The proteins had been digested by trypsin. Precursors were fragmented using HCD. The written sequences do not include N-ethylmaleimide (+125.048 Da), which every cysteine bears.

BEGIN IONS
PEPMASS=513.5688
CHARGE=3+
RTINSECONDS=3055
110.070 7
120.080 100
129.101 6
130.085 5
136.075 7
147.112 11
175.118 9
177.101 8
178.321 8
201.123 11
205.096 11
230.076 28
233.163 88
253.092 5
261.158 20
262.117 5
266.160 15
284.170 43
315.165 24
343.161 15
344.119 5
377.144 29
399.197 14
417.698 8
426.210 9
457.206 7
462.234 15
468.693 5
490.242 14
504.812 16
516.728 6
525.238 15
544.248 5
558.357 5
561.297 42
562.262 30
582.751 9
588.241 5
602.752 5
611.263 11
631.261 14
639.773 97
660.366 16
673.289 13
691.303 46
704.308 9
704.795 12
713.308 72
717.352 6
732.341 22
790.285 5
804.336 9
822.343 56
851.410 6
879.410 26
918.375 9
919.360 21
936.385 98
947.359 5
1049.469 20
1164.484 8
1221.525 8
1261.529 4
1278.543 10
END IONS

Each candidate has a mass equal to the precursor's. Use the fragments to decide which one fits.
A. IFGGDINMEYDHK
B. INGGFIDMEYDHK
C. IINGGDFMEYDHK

A, peptide IFGGDINMEYDHK. Matched b and y ions per candidate: 18 for A, 8 for B and 8 for C.

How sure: 99%
Peak identities:
ion	m/z
y1	147.112
y2	284.170
y3	399.197
y4	562.262
y5	691.303
y6	822.343
y7	936.385
y7 2+	468.693
y8	1049.469
y8 2+	525.238
y9 2+	582.751
y10	1221.525
y10 2+	611.263
y11	1278.543
y11 2+	639.773
y12 2+	713.308
b2	261.158
b7	717.352
y1-H2O	129.101
y1-NH3	130.085
y2-H2O	266.160
y4-H2O	544.248
y5-H2O	673.289
y6-H2O	804.336
y7-H2O	918.375
y7-NH3	919.360
y8-NH3 2+	516.728
y10-NH3 2+	602.752
y11-NH3 2+	631.261
y12-H2O 2+	704.308
y12-NH3 2+	704.795
a2	233.163
internal-FG-CO	177.101
internal-FG	205.096
internal-GGD	230.076
internal-DH	253.092
internal-FGG	262.117
internal-DIN	343.161
internal-FGGD	377.144
imm. H	110.070
imm. F	120.080
imm. Y	136.075